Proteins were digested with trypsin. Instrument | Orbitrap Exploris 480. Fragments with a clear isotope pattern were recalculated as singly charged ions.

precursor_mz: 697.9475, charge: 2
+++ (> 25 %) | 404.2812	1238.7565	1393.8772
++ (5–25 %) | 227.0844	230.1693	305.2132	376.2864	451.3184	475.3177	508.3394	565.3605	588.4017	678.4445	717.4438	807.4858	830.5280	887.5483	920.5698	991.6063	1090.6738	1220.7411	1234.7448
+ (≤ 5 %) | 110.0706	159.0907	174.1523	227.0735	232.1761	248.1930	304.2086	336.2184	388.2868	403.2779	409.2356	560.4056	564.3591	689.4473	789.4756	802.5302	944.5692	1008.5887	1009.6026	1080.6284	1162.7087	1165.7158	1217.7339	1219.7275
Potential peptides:
* [+304.2071]-VALELGGK[+304.2071]	0.99
Formula: C51[13C]14H113N11[15N]4O17
Monoisotopic mass: 1393.8790 Da
Error: +1.0 ppm
Share of listed intensity explained: 47%
Observed mass: 1393.880 Da
Order not shown by the fragments: none
Ion assignments:
mz,ion
305.21,cleaved tag
376.29,a1
404.28,b1
451.32,y1
475.32,b2
508.34,y2
560.41,a3
565.36,y3
588.40,b3
678.44,y4
689.45,a4
717.44,b4
789.48,y5-H2O
802.53,a5
807.49,y5
830.53,b5
887.55,b6
920.57,y6
944.57,b7
991.61,y7